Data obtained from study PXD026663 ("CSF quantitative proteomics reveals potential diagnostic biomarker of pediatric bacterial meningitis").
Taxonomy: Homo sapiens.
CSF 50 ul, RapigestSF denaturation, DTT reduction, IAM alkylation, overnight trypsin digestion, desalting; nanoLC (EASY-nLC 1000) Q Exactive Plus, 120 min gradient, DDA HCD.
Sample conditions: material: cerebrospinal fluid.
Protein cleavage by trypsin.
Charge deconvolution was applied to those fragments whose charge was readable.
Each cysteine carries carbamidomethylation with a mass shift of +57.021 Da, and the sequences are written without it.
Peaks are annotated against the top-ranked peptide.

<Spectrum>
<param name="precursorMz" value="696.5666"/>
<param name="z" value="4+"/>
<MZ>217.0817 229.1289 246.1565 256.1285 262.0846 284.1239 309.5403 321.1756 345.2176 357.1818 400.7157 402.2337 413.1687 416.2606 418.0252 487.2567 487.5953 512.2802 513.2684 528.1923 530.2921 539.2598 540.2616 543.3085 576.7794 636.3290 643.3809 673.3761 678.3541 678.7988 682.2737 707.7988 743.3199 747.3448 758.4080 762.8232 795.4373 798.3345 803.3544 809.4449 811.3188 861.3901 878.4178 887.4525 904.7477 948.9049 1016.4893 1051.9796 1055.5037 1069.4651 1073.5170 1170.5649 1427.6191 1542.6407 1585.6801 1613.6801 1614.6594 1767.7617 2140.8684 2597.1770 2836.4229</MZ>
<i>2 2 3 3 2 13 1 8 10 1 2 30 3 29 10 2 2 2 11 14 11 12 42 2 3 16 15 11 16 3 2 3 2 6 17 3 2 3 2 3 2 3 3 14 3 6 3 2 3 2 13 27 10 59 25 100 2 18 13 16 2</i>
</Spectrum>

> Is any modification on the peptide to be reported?
Negative.

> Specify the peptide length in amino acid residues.
28 residues in total.

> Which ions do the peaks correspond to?
m/z 345.2176: y3
m/z 402.2337: y4
m/z 530.2921: y5
m/z 643.3809: y6
m/z 758.4080: y7
m/z 887.4525: y8
m/z 1016.4893: y9
m/z 1073.5170: y10
m/z 1170.5649: y11
m/z 2597.1770: y26
m/z 904.7477: y27³⁺
m/z 682.2737: b7
m/z 811.3188: b8
m/z 707.7988: b14²⁺
m/z 743.3199: b15²⁺
m/z 1542.6407: b16
m/z 1613.6801: b17
m/z 1767.7617: b19
m/z 948.9049: b20²⁺
m/z 2140.8684: b22
m/z 512.2802: y5-H2O
m/z 513.2684: y5-NH3
m/z 1055.5037: y10-H2O
m/z 576.7794: y11-H2O²⁺
m/z 762.8232: b16-H2O²⁺
m/z 798.3345: b17-H2O²⁺
m/z 1585.6801: a17
m/z 217.0817: int SE
m/z 256.1285: int GPT
m/z 284.1239: int PGE
m/z 413.1687: int PGEE
m/z 528.1923: int PGEED

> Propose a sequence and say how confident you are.
ADASEAHESSSRGEAGAPGEEDIQGPTK (99%)

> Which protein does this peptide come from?
Secretogranin-1 (CHGB, P05060), residues 90 to 117.

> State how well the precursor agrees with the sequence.
By calculation the m/z is 696.5642, which means an error of +3.4 ppm.

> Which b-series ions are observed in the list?
b7, b8, b14, b15, b16, b17, b19, b20 and b22.

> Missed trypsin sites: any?
1, on the C-terminal side of R12.